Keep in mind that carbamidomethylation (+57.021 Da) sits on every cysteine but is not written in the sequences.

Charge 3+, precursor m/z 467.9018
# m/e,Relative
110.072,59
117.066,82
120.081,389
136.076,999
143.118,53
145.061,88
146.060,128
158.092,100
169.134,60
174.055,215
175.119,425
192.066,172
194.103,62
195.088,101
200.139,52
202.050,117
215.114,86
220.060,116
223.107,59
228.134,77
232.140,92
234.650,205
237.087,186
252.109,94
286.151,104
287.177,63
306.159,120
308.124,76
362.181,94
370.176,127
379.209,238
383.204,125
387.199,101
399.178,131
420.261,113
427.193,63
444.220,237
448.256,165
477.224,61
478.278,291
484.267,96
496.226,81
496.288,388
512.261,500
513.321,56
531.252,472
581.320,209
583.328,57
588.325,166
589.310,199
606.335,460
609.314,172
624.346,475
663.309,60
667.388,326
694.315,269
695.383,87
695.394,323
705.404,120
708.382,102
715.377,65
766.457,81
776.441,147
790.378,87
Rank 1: GHGFLPVYSGPDR
Estimated probability: 99%
Modified residues: none
Elemental formula: C64H92N18O18
Precursor error: -0.1 ppm
Share of listed intensity explained: 43%
Neutral mass: 1400.684 Da
Order taken from the database: G1-H2, P11-D12
Peaks accounted for: H immonium (110.072); F immonium (120.081); Y immonium (136.076); y1-NH3 (158.092); y1 (175.119); y3²⁺ (194.103); b2 (195.088); b3 (252.109); internal YSG (308.124); y3-NH3 (370.176); y3 (387.199); b4 (399.178); y4-NH3 (427.193); y4 (444.220); a5 (484.267); b5 (512.261); y5 (531.252); a6 (581.320); b6 (609.314); y6 (694.315); b7 (708.382)

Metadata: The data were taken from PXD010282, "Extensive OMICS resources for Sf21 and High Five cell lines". Species in the dataset: Spodoptera frugiperda and Trichoplusia ni. Recorded for this sample: strain: Sf21; material: cells; extract: tryptic peptides, high pH reversed-phase prefractionated; method: MaxQuant Andromeda peak list, HCD FTMS. The peptides come from proteins digested with trypsin. Note that fragments of known charge are reported as if singly charged.